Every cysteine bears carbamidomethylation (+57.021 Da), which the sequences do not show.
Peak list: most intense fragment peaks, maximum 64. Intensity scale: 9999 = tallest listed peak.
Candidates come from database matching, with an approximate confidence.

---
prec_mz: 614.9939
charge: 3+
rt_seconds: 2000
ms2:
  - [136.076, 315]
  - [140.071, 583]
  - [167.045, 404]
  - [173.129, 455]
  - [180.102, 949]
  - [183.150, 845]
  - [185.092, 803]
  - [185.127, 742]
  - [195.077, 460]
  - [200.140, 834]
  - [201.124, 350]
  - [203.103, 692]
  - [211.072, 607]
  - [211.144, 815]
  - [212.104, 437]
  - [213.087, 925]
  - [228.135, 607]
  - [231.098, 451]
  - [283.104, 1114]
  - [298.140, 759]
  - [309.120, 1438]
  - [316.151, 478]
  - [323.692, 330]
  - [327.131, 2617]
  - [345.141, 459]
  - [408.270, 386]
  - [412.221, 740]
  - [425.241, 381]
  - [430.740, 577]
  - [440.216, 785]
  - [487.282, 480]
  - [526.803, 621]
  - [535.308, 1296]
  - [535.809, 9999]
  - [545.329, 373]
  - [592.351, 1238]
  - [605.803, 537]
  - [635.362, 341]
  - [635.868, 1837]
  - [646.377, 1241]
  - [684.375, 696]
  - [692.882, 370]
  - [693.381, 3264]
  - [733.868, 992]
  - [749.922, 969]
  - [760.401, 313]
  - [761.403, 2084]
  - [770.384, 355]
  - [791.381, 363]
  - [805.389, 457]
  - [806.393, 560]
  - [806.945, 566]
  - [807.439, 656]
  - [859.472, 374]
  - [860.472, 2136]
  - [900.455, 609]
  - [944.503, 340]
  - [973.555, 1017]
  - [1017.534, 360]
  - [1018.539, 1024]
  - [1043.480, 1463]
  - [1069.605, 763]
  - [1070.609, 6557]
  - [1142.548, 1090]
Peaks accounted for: 173.129 internal SL-CO; 183.150 internal LP-CO; 185.127 y1; 200.140 internal NL-CO; 201.124 internal SL; 203.103 a2; 211.144 internal LP; 213.087 b2-H2O; 228.135 internal NL; 231.098 b2; 298.140 internal LDS-H2O; 316.151 internal LDS; 323.692 y5^2; 327.131 b3-H2O; 345.141 b3; 408.270 y3; 425.241 internal PLVD; 430.740 y7^2; 440.216 b4-H2O; 487.282 y8^2; 526.803 y9-H2O^2; 535.809 y9^2; 545.329 y4; 592.351 y10^2; 635.868 y11^2; 646.377 y5; 684.375 y12-H2O^2; 693.381 y12^2; 749.922 y13^2; 761.403 y6; 806.945 y14^2; 860.472 y7; 973.555 y8; 1070.609 y9
Sequences that fit:
1) ETNLDSLPLVDTHSK[Label:13C(6)15N(2)]R[Label:13C(6)15N(4)], 99%
Mass error: -0.2 ppm
Share of listed intensity explained: 70%
From protein: Vimentin (VIM, P08670)
Position in protein: 425-440
Order not fixed by the main ion series: E1-T2, S14-K15

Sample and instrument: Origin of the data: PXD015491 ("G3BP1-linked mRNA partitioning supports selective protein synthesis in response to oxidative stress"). Derived from Homo sapiens. Conditions of this sample: strain: PC-3; material: cells; extract: streptavidin pull-down of APEX-biotinylated proteins; silac mix: light empty-vector APEX control and heavy APEX-G3BP1. The peptides come from proteins digested with trypsin. The spectra come from Orbitrap Fusion Lumos, and fragmentation was by HCD.